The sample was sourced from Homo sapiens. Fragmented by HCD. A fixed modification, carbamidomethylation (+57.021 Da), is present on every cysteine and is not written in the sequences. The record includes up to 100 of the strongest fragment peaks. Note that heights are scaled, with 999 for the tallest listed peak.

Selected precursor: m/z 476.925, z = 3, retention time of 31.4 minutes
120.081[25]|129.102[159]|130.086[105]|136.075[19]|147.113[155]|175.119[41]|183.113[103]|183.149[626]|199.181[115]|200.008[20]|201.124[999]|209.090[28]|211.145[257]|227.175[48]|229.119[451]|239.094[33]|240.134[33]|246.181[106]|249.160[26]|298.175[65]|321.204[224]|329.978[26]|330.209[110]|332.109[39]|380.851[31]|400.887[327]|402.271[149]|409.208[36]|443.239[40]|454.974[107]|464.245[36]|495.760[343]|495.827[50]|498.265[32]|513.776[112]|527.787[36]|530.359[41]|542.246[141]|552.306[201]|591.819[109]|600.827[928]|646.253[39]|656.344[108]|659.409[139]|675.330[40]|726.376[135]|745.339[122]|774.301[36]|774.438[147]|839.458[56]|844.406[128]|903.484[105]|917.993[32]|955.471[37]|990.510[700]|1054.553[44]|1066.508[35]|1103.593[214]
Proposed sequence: VEPLSEDEKGVVK
Probability: 99%
Source protein: V-set and immunoglobulin domain-containing protein 1 (VSIG1, Q86XK7); Position in protein: 374-386; Taxon: Homo sapiens; Stretches of unproven order: V1-E2, E8-K9, G10-V11
What each peak is: [(129.102, "y1-H2O"), (130.086, "y1-NH3"), (147.113, "y1"), (183.149, "internal PL-CO"), (201.124, "a2"), (211.145, "internal PL"), (229.119, "b2"), (246.181, "y2"), (298.175, "a3"), (321.204, "y6-H2O++"), (330.209, "y6++"), (332.109, "internal SED"), (400.887, "y11+++"), (402.271, "y4"), (443.239, "y8-H2O++"), (495.760, "y9++"), (542.246, "internal PLSED"), (552.306, "y10++"), (591.819, "y11-H2O++"), (600.827, "y11++"), (656.344, "y12-H2O++"), (659.409, "y6"), (774.438, "y7"), (903.484, "y8"), (990.510, "y9"), (1066.508, "b10-H2O"), (1103.593, "y10")]